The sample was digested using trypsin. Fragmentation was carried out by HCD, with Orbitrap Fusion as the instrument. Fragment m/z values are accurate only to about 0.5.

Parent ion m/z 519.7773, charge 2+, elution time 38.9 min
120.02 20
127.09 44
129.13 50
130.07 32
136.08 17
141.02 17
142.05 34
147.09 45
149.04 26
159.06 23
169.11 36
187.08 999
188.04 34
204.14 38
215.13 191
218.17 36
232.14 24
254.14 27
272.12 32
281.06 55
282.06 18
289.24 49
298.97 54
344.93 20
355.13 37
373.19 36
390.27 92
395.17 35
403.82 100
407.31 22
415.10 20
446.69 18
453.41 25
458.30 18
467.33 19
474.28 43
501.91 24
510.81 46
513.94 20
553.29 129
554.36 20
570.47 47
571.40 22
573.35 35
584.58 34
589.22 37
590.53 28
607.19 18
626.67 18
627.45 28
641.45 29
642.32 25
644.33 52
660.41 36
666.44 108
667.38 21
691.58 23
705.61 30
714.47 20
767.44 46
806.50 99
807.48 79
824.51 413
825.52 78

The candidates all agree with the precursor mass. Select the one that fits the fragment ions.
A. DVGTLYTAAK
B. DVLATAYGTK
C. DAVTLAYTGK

It's A: DVGTLYTAAK. How many b and y ions does each candidate match? 11 for A, 4 for B and 4 for C.

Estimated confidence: 99%
Peaks accounted for: y1 +K 147.09, y2 +A 218.17, y3 +A 289.24, y4 +T 390.27, y5 +Y 553.29, y6 +L 666.44, y7 +T 767.44, y8 +G 824.51, b2 +DV 215.13, b3 +G 272.12, y1-H2O 129.13, y8-H2O 806.50, y8-H2O²⁺ 403.82, b3-H2O 254.14, b4-H2O 355.13, a2 187.08, immonium Y 136.08, y5 iso1 554.36, y6 iso1 667.38, y8 iso1 825.52